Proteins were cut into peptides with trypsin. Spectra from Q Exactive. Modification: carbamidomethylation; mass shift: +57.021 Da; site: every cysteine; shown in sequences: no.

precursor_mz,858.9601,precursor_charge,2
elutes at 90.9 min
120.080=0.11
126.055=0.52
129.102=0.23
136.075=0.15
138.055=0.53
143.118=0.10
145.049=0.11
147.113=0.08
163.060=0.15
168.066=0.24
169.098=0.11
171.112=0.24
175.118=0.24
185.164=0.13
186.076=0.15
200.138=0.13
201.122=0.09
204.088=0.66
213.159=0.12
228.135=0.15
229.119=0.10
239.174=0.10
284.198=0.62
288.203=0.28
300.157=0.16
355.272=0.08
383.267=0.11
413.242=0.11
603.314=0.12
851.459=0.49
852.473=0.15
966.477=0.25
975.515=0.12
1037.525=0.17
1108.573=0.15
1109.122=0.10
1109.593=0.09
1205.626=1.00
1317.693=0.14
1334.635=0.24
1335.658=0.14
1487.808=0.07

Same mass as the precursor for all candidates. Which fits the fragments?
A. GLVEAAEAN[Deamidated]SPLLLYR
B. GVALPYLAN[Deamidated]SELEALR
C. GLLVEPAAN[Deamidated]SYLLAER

C: GLLVEPAAN[Deamidated]SYLLAER. The b and y ion matches total 2 for A, 3 for B and 11 for C.

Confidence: secure, 99%
Annotated peaks: 136.075 Imm-Y | 143.118 a_2 | 169.098 PA internal | 171.112 b_2 | 175.118 y_1 | 185.164 LV-CO internal | 201.122 VE-CO internal | 213.159 LV internal | 229.119 VE internal | 284.198 b_3 | 355.272 a_4 | 383.267 b_4 | 603.314 y_11^2+ | 851.459 y_7 | 966.477 y_8 | 1037.525 y_9 | 1108.573 y_10 | 1205.626 y_11 | 1334.635 y_12